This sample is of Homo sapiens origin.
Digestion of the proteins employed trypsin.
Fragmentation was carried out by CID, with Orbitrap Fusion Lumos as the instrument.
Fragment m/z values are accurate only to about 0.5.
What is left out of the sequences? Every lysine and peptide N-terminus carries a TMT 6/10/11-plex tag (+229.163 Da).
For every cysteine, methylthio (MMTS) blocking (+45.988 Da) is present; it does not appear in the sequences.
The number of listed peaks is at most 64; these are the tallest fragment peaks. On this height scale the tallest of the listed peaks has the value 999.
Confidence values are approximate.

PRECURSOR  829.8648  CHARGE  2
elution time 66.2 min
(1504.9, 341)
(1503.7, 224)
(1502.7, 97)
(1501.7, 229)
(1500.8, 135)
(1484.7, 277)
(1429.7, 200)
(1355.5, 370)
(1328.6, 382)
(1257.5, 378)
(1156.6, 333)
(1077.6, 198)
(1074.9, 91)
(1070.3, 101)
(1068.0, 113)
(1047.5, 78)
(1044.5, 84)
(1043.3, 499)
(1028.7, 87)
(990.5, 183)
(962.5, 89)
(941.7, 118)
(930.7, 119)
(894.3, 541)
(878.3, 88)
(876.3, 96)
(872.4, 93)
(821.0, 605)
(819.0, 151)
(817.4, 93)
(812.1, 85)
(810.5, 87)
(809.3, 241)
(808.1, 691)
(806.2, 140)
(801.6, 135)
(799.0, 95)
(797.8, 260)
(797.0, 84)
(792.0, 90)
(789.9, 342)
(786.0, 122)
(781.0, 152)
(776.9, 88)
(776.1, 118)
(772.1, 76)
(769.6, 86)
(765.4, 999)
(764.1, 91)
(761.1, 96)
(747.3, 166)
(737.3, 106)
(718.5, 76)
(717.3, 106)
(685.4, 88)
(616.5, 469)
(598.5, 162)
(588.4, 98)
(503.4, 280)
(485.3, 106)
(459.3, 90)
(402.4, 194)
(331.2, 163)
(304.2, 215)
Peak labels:
m/z 765.4: b5
m/z 821.0: precursor-H2O++
m/z 894.3: y7
m/z 1043.3: y8
m/z 616.5: b4
m/z 1328.6: y11
m/z 1257.5: y10
m/z 1355.5: b10
m/z 1156.6: y9
m/z 503.4: b3
m/z 1484.7: b11
m/z 304.2: y2
m/z 1077.6: b8
m/z 402.4: b2
m/z 990.5: b7
m/z 747.3: b5-H2O
m/z 331.2: b1
m/z 598.5: b4-H2O
m/z 737.3: a5
m/z 485.3: b3-H2O
m/z 588.4: a4
m/z 876.3: y7-H2O
m/z 1044.5: y8 isotope
Candidate: TATLCPQSCEER
Certainty: secure, 99%
Mods: only the fixed ones
Chemical formula: C62[13C]4H112N17[15N]O23S4
Calculated monoisotopic mass: 1657.7135 Da
Mass error: +0.9 ppm
Backbone bonds with an ion: 9 of 11
Taxon: Homo sapiens
Order not fixed by the main ion series: P6-Q7, C9-E10